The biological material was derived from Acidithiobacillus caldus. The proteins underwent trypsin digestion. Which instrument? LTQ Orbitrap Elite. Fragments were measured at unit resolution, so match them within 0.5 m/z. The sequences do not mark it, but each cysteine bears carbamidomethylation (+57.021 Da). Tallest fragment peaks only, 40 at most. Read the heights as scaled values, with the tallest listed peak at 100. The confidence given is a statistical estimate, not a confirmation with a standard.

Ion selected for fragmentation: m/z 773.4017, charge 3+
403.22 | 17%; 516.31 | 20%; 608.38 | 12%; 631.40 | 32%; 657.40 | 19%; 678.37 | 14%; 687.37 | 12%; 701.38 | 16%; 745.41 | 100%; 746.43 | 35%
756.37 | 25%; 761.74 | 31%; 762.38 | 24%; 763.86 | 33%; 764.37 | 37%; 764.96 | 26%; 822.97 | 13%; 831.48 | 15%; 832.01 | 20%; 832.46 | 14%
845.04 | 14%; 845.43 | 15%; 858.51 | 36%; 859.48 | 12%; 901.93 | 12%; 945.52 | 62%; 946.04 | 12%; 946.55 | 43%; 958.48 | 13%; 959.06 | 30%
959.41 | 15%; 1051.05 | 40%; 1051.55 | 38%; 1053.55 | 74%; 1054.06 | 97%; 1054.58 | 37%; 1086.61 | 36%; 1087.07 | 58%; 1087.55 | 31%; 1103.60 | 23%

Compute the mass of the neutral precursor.
2317.183 Da, calculated as (m/z − 1.00728) × 3.

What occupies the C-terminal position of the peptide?
Lysine, written K.

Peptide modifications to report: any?
No.

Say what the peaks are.
403.22 y4+, 516.31 y5+ +L, 631.40 y6+ +D, 745.41 y7+ +N, 858.51 y8+ +L, 945.52 y9+ +S, 1103.60 y11+ +SA, 831.48 y16++, 1053.55 y20++, 657.40 b6+, 845.43 b8+ +GM, 608.38 b11++ +KLE, 687.37 b13++ +SA, 901.93 b17++, 958.48 b18++ +L, 1051.05 b20++ +GQ, 678.37 b13-H2O++, 1086.61 b10+ or b21++, 746.43 y7+ isotope, 859.48 y8+ isotope

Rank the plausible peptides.
VISEEVGMKLESASLNDLGQAK (99%)

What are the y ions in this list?
y4, y5, y6, y7, y8, y9, y11, y16 and y20.

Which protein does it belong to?
Chaperonin GroEL (groEL, A0A1E7YW66), residues 300 to 321.

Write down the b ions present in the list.
b6, b8, b11, b13, b17, b18 and b20.

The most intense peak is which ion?
Assignment for m/z 745.41: y7+, i.e. the last 7 residues (NDLGQAK), charge 1+.